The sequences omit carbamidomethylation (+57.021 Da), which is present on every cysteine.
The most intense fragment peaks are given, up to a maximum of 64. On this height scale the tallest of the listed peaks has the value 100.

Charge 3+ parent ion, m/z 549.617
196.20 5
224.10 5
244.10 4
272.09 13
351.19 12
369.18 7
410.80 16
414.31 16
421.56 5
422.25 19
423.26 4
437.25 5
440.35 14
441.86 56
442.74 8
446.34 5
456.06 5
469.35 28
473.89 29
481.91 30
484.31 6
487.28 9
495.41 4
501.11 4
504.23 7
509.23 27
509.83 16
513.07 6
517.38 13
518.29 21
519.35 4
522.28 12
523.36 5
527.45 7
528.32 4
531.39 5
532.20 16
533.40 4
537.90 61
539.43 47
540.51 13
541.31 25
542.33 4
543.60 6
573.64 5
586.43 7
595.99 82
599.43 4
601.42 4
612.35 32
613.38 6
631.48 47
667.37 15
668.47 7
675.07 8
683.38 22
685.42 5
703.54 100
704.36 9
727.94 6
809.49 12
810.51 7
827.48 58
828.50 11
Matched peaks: 369.18 (b4-17), 410.80 (y8(2+)), 414.31 (b9(2+)), 446.34 (y9(2+)), 469.35 (y15(3+)), 473.89 (b10-18(2+)), 481.91 (y10(2+)), 484.31 (y4), 518.29 (b11(2+)), 539.43 (y11(2+)), 541.31 (y5), 542.33 (y5 isotope), 595.99 (y12(2+)), 612.35 (y6), 613.38 (y6 isotope), 631.48 (y13(2+)), 667.37 (b7-18), 675.07 (y14(2+)), 683.38 (y7), 685.42 (b7), 703.54 (y15(2+)), 809.49 (b9-18), 810.51 (b9-18 isotope), 827.48 (b9), 828.50 (b9 isotope)
Best candidate: QIGSALDAAHAAGATHR (confidence 99%)
Mods: none | Intensity explained: 60% | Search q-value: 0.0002 | Protein: Serine/threonine-protein kinase PknE (pknE, P9WI77) | Taxon: Mycobacterium tuberculosis | Neutral mass: 1645.829 Da | Order taken from the database: Q1-I2, A14-R17

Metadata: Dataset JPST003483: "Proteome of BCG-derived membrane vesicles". This one is from Mycobacterium tuberculosis variant bovis BCG. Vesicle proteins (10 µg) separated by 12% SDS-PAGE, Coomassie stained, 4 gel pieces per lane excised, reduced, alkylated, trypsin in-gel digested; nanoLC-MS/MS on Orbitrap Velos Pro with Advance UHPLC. Proteins were proteolysed with trypsin. The mass spectrometer used for acquisition was LTQ Orbitrap Velos Pro. The fragment scans are low resolution (about ±0.5 m/z).